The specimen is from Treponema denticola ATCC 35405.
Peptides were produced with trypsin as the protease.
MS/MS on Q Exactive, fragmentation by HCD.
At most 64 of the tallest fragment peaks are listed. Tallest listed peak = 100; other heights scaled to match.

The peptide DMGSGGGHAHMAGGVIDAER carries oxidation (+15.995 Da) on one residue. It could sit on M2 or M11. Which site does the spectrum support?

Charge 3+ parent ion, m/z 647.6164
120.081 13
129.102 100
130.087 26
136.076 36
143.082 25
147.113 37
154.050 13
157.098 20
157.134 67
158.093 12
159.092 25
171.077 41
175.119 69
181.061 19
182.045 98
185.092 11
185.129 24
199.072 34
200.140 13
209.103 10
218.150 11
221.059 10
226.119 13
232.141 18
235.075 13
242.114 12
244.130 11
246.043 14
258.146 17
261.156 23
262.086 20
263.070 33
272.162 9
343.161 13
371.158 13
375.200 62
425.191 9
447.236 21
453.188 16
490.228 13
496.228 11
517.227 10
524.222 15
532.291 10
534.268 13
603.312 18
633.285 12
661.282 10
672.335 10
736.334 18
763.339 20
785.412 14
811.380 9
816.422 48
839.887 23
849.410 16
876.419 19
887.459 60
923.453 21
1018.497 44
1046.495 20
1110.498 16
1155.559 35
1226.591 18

site: M2 | peptide: DM[Oxidation]GSGGGHAHMAGGVIDAER. b2 at 263.070, y10 at 1018.497 and y11 at 1155.559 will fit M2 but will not fit M11.

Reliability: 99%
Fragment annotation: 158.093: y1-NH3 | 175.119: y1 | 199.072: b2-CH4SO | 235.075: a2 | 263.070: b2 | 375.200: y3 | 490.228: y4 | 603.312: y5 | 811.380: y17++ | 816.422: y8 | 839.887: y18++ | 887.459: y9 | 1018.497: y10 | 1155.559: y11 | 1226.591: y12